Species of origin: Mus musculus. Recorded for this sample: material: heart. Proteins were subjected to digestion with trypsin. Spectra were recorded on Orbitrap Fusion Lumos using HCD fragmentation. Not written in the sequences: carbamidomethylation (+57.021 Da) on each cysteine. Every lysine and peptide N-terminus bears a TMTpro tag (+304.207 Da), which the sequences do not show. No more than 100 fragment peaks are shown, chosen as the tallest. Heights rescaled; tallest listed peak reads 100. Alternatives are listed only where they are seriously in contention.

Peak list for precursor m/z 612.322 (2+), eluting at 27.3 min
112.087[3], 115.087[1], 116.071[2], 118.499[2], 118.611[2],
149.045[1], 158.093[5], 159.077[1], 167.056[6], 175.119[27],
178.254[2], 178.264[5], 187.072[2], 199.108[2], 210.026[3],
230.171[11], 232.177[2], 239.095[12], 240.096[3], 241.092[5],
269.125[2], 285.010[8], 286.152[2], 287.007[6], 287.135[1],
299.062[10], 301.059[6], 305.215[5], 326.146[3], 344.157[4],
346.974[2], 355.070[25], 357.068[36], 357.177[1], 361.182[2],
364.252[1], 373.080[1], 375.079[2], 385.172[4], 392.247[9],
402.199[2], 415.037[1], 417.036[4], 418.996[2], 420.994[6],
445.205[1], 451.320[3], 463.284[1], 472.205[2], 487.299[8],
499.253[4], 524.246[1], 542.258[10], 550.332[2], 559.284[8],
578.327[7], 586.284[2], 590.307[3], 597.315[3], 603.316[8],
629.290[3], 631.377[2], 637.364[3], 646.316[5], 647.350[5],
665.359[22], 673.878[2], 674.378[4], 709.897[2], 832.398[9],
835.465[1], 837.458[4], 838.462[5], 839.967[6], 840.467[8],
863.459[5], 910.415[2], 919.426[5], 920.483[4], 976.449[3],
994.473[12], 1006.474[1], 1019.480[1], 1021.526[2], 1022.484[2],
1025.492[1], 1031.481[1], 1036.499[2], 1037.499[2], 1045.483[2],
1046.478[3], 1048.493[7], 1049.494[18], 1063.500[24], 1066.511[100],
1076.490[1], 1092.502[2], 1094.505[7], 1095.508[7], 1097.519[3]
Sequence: SWSPTGER
Match confidence: 0.99
Modifications: only the fixed ones
Formula: C47[13C]7H83N13[15N]2O17
Backbone bonds with an ion: 6 of 7
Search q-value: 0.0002
Protein match: Hematopoietic progenitor cell antigen CD34 (Cd34, Q64314)
Taxon: Mus musculus
Order taken from the database: P4-T5
Peak annotations:
immonium R-NH3: 112.087
y1-NH3: 158.093
y1: 175.119
y2-H2O: 286.152
y2-NH3: 287.135
whole tag: 305.215
y3-NH3: 344.157
y3: 361.182
a1: 364.252
internal PTGE: 385.172
b1: 392.247
y4-NH3: 445.205
y5-NH3: 542.258
a2: 550.332
y5: 559.284
b2: 578.327
prec-H2O^2: 603.316
y6-NH3: 629.290
a3: 637.364
y6: 646.316
b3-H2O: 647.350
b3: 665.359
y7: 832.398
a5: 835.465
b5: 863.459
b6: 920.483